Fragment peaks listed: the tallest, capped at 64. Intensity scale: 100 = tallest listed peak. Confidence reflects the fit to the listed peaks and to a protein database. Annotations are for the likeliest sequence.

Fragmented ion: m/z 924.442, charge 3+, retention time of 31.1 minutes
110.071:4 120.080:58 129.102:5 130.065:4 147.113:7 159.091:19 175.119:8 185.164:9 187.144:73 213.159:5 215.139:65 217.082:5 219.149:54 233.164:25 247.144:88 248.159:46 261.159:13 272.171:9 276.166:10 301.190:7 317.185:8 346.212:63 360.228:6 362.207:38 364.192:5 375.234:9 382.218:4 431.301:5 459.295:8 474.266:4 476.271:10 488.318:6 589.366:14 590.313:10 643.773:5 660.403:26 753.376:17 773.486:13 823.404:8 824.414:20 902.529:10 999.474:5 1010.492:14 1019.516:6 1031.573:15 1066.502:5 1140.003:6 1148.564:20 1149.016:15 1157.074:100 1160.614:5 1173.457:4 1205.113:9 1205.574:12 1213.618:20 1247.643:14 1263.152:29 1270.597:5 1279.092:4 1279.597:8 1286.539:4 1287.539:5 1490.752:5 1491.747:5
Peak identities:
110.07,imm(H)
120.08,imm(F)
129.10,y1-H2O+
147.11,y1+
159.09,imm(W)
187.14,a2+
215.14,b2+
248.16,y2+
362.21,b3+
1140.00,y20-H2O++
1149.02,y20++
1279.09,y22++
1279.60,y22++ M+1
Leading candidate: TLFIGEDSGMHVNNFLWAYNVDTK
ID confidence: uncertain

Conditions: Proteins were proteolysed with trypsin. The data come from Orbitrap Astral.